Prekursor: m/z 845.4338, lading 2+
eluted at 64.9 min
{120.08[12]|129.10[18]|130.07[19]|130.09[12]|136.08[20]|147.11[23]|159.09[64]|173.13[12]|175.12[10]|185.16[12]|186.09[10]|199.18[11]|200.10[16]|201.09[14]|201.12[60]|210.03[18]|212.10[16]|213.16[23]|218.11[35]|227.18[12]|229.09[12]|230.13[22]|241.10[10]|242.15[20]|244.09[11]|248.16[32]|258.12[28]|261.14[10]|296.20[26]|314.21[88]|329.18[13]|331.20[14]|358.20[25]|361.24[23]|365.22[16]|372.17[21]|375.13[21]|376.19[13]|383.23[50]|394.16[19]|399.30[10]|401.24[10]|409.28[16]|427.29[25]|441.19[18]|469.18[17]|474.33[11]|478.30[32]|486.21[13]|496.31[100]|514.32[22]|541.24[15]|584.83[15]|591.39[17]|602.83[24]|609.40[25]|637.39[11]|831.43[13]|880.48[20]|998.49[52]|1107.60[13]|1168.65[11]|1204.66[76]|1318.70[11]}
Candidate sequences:
* WANNPNLNEYLLTK, 99%
Modifications: none
Chemical formula: C77H116N20O23
Calculated monoisotopic mass: 1688.8522 Da
Bonds covered: 10 of 13
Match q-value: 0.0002
Species: Porites lobata
Order not fixed by the main ion series: W1-A2, N6-L7, N8-E9
Identified fragments: y10 at 1204.66 | Imm-W at 159.09 | y2 at 248.16 | b2 at 258.12 | y10(2+) at 602.83 | y3 at 361.24 | y1 at 147.11 | a2 at 230.13 | b3 at 372.17 | Imm-Y at 136.08 | y7 at 880.48 | y1-H2O at 129.10 | b4-NH3 at 469.18 | y9 at 1107.60 | b4 at 486.21 | y1-NH3 at 130.09 | y4 at 474.33 | y11 at 1318.70 | y5 at 637.39

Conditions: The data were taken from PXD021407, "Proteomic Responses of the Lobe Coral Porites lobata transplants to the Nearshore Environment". Origin (species): Porites lobata. The sample: material: coral fragment; extract: host S9 post-mitochondrial protein fraction, tryptic digest. Digestion: trypsin. Mass spectrometer Q Exactive, fragmentation HCD.